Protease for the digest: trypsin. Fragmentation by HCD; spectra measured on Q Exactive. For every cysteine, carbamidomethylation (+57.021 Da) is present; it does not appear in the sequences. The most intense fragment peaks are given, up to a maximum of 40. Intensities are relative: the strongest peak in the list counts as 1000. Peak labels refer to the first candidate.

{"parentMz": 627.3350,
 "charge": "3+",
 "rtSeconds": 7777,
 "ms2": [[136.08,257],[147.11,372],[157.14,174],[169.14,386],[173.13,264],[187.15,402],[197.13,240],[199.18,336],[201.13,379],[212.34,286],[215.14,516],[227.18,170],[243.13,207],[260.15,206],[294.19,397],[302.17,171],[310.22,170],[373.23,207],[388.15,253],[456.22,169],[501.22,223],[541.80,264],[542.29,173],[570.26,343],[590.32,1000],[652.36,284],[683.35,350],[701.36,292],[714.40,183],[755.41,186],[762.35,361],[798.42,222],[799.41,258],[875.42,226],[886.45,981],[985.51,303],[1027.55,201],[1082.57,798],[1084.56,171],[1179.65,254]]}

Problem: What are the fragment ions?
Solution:
| m/z | ion |
|---|---|
| 147.11 | y1 +K |
| 294.19 | y2 +F |
| 652.36 | y5 +NLM |
| 799.41 | y6 +F |
| 886.45 | y7 +S |
| 985.51 | y8 +V |
| 1082.57 | y9 +P |
| 541.80 | y9++ |
| 1179.65 | y10 +P |
| 590.32 | y10++ |
| 215.14 | b2 +IT |
| 501.22 | b5 +GND |
| 701.36 | b7 +LS |
| 875.42 | y16-NH3++ |
| 197.13 | b2-H2O |
| 683.35 | b7-H2O |
| 187.15 | a2 |
| 388.15 | internal TGND |

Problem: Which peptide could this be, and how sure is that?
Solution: ITGNDLSPPVSFNLMFK
Conf.: very high, 99%

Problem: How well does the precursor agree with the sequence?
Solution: theoretical_mz=627.3256; error=+15.0 ppm.

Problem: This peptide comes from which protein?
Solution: Glycine--tRNA ligase (GARS1, P41250), residues 267 to 283.